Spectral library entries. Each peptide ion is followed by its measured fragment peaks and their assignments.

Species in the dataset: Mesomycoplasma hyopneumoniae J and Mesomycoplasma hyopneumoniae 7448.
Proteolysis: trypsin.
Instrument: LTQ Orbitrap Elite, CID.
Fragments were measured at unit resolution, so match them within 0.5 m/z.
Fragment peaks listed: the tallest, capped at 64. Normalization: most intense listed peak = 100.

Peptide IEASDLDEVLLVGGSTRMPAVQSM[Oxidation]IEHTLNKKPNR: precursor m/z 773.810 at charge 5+
243.06 4 b2
629.05 3
643.00 4
660.76 3
667.79 5
696.24 6
715.46 8
716.47 3
724.21 3
724.89 3
730.46 3
748.39 3
749.17 4
750.81 3
756.48 6 y6
757.48 4 y6 isotope
761.36 4
790.00 3
810.21 9
818.61 4
819.60 4
822.81 3
832.26 3
835.76 5
838.22 28 y22 3+
838.99 11
843.39 3
851.34 7
856.83 39 y23 3+ or y14 2+
857.47 67
867.49 13
868.45 4
880.21 3
884.69 4
889.15 23
890.18 56 y24 3+
890.94 7
891.83 3
902.42 11
906.32 4
907.06 100
907.98 3
927.69 27 y25 3+
928.32 16
934.71 10
938.86 5
941.90 3
956.57 4
965.43 23 y26 3+
966.10 17 b27 3+
972.53 6 b9
973.43 3 b9 isotope
990.36 8 y17 2+
991.27 5
998.19 3
998.80 13
1041.42 10 y28 3+
1042.02 5
1056.61 3
1080.00 26 y29 3+
1080.73 8
1085.60 5 b10
1117.68 8
1156.29 9
Estimated probability: 0.90
Not ruled out: IEASDLDEVLLVGGSTRM[Oxidation]PAVQSMIEHTLNKKPNR (0.10)

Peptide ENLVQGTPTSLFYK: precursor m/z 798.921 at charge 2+
339.16 13 b3-H2O
357.12 12 b3
410.34 7
438.22 12 b4-H2O
456.43 6
457.23 14 y3
566.13 7
570.36 7 y4
571.41 6
584.36 8 b5
620.80 6
657.51 8 y5
666.85 6
685.45 5
695.10 6
707.38 6
710.45 5
724.40 13 b7-H2O
725.49 7 b7-H2O isotope
729.76 6
737.94 6
739.16 6
742.41 20 b7
747.94 5
752.61 8
754.53 7
762.41 5
769.14 11
779.29 5
780.77 49
781.40 27
782.26 5
785.39 13
786.58 10
789.64 31 p-H2O 2+
821.68 6
850.69 6
852.46 5
854.41 11
855.49 68 y7
873.11 6
877.94 6
881.41 9
886.25 6
898.81 7
914.59 6
918.85 7
924.01 6
926.16 5
937.51 6
940.85 5
954.29 7
956.58 19 y8
995.61 7 y9-H2O
1013.55 100 y9
1016.36 6
1122.68 6 b11-H2O
1123.56 10 b11-NH3 or y10-H2O
1124.51 9
1140.46 8
1141.63 73 y10
1165.67 8
1166.63 7
1240.72 19 y11
Estimated probability: 0.99

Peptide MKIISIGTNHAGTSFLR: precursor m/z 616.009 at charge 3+
260.11 7 b2
355.24 3 b3-H2O
373.20 9 b3
486.28 6 b4
534.39 3
548.30 3
556.63 2
561.18 3
570.04 4
571.67 4
572.48 10 y16 3+ or y11-NH3 2+
573.49 3
576.17 2
576.99 4
580.87 10 y11 2+
583.96 7
585.04 4
589.70 2
594.09 5
597.43 3
598.35 5
599.29 5
600.23 3
604.39 5
605.71 3
606.86 8
632.85 3
634.88 2
637.21 6
637.90 3
654.46 2
657.32 3
658.34 2
658.97 3
660.19 3
662.85 2
664.22 3
665.71 3
667.35 2
672.05 7
680.75 31 y13 2+
681.47 18
684.22 3
687.59 3
698.67 4
699.67 2
702.50 2
704.22 2
715.88 3
718.76 3
719.90 3
727.18 3
728.20 5
729.10 7
737.63 55 y14 2+
738.42 5
751.37 7 y7
752.37 3 y7 isotope
776.19 2
785.27 11 y15-H2O 2+ or y15-NH3 2+
786.07 5
794.17 100 y15 2+
794.97 9
858.15 8 y16 2+
Estimated probability: 0.99